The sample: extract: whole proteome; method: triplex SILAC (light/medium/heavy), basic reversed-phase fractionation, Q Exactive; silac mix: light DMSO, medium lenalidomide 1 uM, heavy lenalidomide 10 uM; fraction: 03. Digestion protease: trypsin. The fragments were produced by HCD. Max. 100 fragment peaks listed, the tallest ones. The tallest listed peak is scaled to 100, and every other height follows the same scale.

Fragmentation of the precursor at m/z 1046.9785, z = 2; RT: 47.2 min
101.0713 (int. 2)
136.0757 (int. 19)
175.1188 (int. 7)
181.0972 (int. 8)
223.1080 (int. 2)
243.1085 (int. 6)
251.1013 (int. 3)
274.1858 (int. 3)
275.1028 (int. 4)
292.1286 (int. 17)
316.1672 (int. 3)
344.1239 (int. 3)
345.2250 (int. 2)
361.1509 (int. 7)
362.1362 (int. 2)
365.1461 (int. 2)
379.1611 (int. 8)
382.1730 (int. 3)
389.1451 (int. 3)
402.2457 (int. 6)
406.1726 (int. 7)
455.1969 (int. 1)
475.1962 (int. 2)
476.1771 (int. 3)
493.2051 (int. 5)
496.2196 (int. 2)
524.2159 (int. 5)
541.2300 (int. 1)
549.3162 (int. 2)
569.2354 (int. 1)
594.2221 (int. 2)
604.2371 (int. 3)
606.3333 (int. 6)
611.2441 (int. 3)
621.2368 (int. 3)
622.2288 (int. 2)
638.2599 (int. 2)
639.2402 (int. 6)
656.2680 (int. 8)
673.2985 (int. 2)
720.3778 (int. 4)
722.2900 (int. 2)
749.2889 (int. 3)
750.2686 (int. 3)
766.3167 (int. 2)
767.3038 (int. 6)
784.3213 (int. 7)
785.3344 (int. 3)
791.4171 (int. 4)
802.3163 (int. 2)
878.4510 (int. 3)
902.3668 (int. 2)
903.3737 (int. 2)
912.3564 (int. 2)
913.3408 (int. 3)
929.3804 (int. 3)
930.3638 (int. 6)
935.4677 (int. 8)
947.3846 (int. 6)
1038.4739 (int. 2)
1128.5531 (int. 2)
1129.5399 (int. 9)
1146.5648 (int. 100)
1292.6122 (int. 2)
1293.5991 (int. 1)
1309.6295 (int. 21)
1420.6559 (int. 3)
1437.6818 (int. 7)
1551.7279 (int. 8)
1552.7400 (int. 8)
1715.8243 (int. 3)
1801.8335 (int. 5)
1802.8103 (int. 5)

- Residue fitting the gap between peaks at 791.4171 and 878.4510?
  The separation is 87.0339, consistent with serine (S) at residue mass 87.0320.

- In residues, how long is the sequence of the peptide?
  It has 19 residues.

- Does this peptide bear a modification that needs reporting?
  The answer is no.

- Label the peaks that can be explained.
  imm. Q (101.0713), imm. Y (136.0757), y1 (175.1188), internal SY-CO (223.1080), internal NQ (243.1085), internal SY (251.1013), y2 (274.1858), b2-NH3 (275.1028), b2 (292.1286), y3 (345.2250), b3-H2O (361.1509), b3-NH3 (362.1362), internal SYN (365.1461), b3 (379.1611), y4 (402.2457), internal YNQ (406.1726), internal QSYN (493.2051), b4-H2O (524.2159), y5 (549.3162), internal YNQY (569.2354), y6 (606.3333), b5-H2O (638.2599), b5-NH3 (639.2402), b5 (656.2680), y7 (720.3778), b6-H2O (766.3167), b6-NH3 (767.3038), b6 (784.3213), y8 (791.4171), y9 (878.4510), b7-H2O (929.3804), b7-NH3 (930.3638), y10 (935.4677), b7 (947.3846), precursor-NH3++ (1038.4739), y12-H2O (1128.5531), y12-NH3 (1129.5399), y12 (1146.5648), y13-NH3 (1292.6122), y13 (1309.6295), y14-NH3 (1420.6559), y14 (1437.6818), y15 (1551.7279), y15 M+1 (1552.7400), y17 (1801.8335)

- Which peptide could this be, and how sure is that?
  YQSYNQYPNGSANGFGAVR 0.99

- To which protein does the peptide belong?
  Histone-lysine N-methyltransferase NSD3 (NSD3, Q9BZ95), residues 86 to 104.

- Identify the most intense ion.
  m/z 1146.5648 is y12: the last 12 residues (PNGSANGFGAVR), charge 1+.

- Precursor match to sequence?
  We calculate m/z 1046.9772, so the error is +1.2 ppm.